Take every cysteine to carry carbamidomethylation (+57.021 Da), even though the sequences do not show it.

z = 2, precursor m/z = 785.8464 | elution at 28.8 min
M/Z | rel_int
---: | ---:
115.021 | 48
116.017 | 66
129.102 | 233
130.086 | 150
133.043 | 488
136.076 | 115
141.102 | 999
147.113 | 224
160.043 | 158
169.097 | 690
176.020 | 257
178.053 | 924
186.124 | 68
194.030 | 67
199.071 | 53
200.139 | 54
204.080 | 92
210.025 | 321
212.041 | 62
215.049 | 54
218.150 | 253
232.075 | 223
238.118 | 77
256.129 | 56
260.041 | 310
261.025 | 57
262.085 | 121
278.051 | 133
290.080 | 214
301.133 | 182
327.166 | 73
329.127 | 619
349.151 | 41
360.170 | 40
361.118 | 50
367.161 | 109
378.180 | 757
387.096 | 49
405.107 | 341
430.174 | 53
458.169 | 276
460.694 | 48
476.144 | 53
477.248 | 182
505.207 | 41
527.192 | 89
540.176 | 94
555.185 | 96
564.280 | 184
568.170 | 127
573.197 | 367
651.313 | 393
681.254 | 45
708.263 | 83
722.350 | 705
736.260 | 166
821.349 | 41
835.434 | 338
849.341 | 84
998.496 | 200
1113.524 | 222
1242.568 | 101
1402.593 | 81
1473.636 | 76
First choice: PACEDYIASSVCAK 99%
Modified residues: only the fixed ones
Chemical formula: C65H103N17O24S2
Theoretical neutral mass: 1569.6803 Da
Matched intensity: 75%
Bond coverage: 13 of 13
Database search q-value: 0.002
Ions assigned: y1 (147.113), y2 (218.150), y3 (378.180), y4 (477.248), y5 (564.280), y6 (651.313), y7 (722.350), y8 (835.434), y9 (998.496), y10 (1113.524), y11 (1242.568), y12 (1402.593), y13 (1473.636), b2 (169.097), b3 (329.127), b4 (458.169), b5 (573.197), b6 (736.260), b7 (849.341), y1-H2O (129.102), y1-NH3 (130.086), y2-H2O (200.139), y3-H2O (360.170), b5-H2O (555.185), a2 (141.102), a3 (301.133), a4 (430.174), a6 (708.263), a7 (821.349), int. AC-CO (204.080), int. AC (232.075), int. CE-CO (262.085), int. CE (290.080), int. ACE (361.118), int. CED-H2O (387.096), int. CED (405.107), int. ACED (476.144), int. CEDY (568.170), immonium C(cam) (133.043), immonium Y (136.076)

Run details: Sample from Macrostomum lignano. Experimental condition: strain: DV1; material: adhesive footprints. The enzyme used for digestion was trypsin. Acquisition details: instrument Q Exactive, fragmentation HCD.